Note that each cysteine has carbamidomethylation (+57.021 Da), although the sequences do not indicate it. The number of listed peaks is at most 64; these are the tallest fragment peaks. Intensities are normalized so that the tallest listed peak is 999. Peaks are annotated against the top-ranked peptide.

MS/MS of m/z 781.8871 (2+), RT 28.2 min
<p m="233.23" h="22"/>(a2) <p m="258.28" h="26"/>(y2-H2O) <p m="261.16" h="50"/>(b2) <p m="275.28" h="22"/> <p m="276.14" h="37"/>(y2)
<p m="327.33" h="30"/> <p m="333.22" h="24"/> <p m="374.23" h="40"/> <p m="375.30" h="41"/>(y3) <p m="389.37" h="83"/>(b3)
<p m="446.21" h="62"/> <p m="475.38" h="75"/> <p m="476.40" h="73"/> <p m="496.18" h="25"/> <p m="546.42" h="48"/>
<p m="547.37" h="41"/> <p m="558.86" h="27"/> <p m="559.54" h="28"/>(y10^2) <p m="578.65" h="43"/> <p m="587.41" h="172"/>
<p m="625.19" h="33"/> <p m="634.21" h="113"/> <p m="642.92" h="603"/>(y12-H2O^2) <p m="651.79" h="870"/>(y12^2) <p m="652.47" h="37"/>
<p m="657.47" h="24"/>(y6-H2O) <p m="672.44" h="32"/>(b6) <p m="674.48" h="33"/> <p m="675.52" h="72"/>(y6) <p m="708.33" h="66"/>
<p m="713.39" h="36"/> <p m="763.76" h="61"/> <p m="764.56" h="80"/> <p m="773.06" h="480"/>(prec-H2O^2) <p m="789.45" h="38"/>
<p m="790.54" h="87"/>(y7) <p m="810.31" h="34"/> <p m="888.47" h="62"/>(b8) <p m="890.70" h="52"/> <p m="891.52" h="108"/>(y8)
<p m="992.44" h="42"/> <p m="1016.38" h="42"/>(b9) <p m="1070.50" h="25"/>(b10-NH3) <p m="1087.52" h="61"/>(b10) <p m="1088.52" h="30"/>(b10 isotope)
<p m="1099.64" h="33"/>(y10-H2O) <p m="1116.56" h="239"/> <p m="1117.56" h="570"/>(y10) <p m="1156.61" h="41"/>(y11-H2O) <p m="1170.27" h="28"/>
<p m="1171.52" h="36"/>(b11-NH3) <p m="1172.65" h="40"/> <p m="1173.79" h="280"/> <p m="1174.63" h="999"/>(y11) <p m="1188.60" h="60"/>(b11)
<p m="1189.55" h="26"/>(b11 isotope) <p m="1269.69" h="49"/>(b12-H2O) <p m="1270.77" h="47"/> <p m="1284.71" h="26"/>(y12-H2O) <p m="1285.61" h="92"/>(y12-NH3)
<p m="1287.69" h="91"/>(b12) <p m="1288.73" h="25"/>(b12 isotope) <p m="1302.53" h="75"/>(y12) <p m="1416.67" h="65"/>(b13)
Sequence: FLQGPETDQATVQ[Deamidated]K
Probability: 90%
Alternatives: FLQGPETDQ[Deamidated]ATVQK [5%]
The peaks do not settle the modification site.
Mods: deamidation on Q13
Elemental formula: C68H107N17O25
Calculated monoisotopic mass: 1561.7624 Da
Precursor mass error: -1.8 ppm
Intensity explained: 72%
Cleavages seen: 11 of 13
Observed mass: 1561.760 Da
Order not shown by the fragments: F1-L2, P5-E6

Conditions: Sample species: Arabidopsis thaliana. The study examines autophosphorylation sites of recombinant Arabidopsis phototropin2 (Phot2). Wild-type Phot2 or a kinase-dead derivative (Phot2-DN) was incubated with ATP under different conditions, such as blue light or darkness, and then analysed for phosphorylation. The sample: material: recombinant phototropin2 protein; genotype: wild type Phot2. The enzyme used for digestion was trypsin. Note that the data were acquired on LTQ Orbitrap with CID fragmentation. The fragment scans are low resolution (about ±0.5 m/z).